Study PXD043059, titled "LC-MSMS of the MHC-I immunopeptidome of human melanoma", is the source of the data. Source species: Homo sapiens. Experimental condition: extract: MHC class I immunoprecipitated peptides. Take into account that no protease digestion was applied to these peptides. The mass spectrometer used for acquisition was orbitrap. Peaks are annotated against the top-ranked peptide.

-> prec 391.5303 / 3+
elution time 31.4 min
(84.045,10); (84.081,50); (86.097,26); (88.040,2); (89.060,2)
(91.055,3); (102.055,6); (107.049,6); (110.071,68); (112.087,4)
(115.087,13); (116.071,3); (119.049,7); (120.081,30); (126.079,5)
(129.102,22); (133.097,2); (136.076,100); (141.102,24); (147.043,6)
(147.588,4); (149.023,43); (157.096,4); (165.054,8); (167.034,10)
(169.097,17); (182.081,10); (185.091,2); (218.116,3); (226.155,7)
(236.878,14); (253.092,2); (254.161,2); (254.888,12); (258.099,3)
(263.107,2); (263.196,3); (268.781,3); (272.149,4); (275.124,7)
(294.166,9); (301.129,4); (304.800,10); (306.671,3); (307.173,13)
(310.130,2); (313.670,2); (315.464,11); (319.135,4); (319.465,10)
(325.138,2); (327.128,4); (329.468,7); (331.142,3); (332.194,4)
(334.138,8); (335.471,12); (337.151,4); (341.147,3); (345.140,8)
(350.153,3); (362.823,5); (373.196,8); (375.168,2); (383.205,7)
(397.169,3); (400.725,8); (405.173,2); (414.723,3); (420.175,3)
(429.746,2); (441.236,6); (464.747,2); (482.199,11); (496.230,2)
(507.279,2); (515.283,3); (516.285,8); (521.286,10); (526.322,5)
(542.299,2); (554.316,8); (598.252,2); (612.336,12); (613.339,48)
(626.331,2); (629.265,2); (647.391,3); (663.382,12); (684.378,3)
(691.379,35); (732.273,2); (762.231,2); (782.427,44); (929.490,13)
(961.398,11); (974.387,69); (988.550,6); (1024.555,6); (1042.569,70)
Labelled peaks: {"86.097": "imm. L/I", "110.071": "imm. H", "112.087": "imm. R-NH3", "120.081": "imm. F", "136.076": "imm. Y", "147.588": "b2++", "182.081": "y1", "294.166": "b2", "310.130": "y4++", "345.140": "y2", "414.723": "b6++", "441.236": "b3", "482.199": "y3", "526.322": "a4", "554.316": "b4", "663.382": "a5", "691.379": "b5"}
Assignment: RHFLHHYY
How sure: high, 99%
Other possibilities: none
PTMs: none; Theoretical neutral mass: 1171.5675 Da; Share of listed intensity explained: 30%; Backbone bonds with an ion: 6 of 7; From protein: Synaptic plasticity regulator PANTS (C22orf39, Q6P5X5); Taxon: Homo sapiens; Stretches of unproven order: R1-H2